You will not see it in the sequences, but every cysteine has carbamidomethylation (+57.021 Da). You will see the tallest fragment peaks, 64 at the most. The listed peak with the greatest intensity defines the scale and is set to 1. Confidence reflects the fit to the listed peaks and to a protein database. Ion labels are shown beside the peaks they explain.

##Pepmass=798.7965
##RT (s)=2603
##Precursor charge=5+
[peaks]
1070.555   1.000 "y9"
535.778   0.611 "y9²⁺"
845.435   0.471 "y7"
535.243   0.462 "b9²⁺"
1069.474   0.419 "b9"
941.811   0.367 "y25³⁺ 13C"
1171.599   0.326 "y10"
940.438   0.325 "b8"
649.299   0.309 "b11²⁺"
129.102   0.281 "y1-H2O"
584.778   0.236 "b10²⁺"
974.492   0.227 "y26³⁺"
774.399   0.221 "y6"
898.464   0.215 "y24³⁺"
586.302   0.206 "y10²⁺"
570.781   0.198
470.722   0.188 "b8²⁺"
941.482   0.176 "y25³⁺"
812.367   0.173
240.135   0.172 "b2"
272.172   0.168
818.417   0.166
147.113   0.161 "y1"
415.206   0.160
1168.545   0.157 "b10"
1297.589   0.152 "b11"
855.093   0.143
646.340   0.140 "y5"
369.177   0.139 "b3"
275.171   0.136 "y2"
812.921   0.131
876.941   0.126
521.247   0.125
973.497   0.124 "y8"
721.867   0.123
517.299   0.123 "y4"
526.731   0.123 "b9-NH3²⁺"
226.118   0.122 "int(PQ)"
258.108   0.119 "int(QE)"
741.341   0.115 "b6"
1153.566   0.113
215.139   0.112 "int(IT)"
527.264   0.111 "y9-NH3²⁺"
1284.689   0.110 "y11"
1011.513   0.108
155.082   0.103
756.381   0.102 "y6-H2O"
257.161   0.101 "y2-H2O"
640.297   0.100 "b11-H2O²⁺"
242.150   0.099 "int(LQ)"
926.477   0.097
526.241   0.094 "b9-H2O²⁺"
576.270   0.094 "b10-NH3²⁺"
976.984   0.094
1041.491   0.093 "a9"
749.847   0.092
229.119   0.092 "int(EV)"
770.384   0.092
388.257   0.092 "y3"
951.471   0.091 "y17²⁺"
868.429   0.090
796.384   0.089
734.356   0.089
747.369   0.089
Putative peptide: (-17.03)-QKEKEDAQEVELQEGKVHSESDKAITPQAQEELQK
Conf.: confident
PTMs: cyclisation to pyroglutamate on the N-terminus; Theoretical neutral mass: 3988.9502 Da; Mass error: -1.0 ppm; Backbone bonds with an ion: 19 of 34; Residues the ladder does not order: Q1-K2, K4-D6, A7-Q8, L12-H18, S19-A24

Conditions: Biological source: Homo sapiens. The sample: clinical group: histologically normal; time: fetal; material: gut; extract: basic reversed-phase peptide fractionation; method: basic reversed-phase fractionation, LTQ Orbitrap Elite; fraction: 11. The protease here was trypsin. Acquired with HCD fragmentation.